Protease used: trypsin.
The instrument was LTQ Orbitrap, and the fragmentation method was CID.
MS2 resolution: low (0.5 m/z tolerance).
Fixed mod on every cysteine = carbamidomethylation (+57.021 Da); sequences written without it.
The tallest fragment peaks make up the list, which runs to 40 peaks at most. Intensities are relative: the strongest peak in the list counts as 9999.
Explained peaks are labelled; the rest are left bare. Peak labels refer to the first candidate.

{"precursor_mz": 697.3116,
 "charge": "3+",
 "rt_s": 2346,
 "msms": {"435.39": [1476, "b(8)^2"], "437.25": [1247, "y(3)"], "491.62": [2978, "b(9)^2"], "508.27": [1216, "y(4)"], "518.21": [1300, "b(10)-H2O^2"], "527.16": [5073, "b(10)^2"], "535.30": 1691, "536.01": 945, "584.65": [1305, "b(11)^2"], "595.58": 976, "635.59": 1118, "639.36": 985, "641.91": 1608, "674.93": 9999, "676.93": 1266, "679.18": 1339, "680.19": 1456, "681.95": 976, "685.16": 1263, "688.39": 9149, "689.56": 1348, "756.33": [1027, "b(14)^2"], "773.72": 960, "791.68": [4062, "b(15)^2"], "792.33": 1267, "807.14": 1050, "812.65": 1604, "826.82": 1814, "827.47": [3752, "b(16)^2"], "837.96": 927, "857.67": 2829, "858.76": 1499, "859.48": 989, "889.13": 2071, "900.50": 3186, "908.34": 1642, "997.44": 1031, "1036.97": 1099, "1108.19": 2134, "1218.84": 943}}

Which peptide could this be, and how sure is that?
HM[Oxidation]NPCGVGIADDIDAAFDR [very high, 99%]

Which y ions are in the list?
y3 and y4.